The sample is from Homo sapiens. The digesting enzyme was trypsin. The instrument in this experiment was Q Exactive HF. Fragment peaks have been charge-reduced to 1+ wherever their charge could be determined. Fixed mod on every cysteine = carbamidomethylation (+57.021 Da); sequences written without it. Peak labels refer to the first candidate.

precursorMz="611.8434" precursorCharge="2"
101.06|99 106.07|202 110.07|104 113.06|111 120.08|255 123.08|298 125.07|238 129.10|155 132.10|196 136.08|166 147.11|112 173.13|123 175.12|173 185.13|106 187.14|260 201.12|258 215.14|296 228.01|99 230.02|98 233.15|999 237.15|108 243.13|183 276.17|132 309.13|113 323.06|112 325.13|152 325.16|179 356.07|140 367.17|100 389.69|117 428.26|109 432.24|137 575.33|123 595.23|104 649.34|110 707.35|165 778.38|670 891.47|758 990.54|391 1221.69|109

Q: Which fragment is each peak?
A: y1 +L (132.10); y2 +T (233.15); b2 +LE (243.13); b6 (707.35); b7 +A (778.38); b7++ (389.69); b8 +L (891.47); b9 +V (990.54); a2 (215.14); internal-VT-CO (173.13); internal-AL (185.13); internal-VT (201.12); immonium H (110.07)

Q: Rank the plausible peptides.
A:
1. LEAQHQALVTL [99%]

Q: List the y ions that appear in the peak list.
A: y1 and y2.

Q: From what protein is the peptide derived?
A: Plectin (PLEC, Q15149), residues 1009 to 1019.

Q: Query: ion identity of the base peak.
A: The signal at m/z 233.15 corresponds to y2, namely the last 2 residues (TL), charge 1+.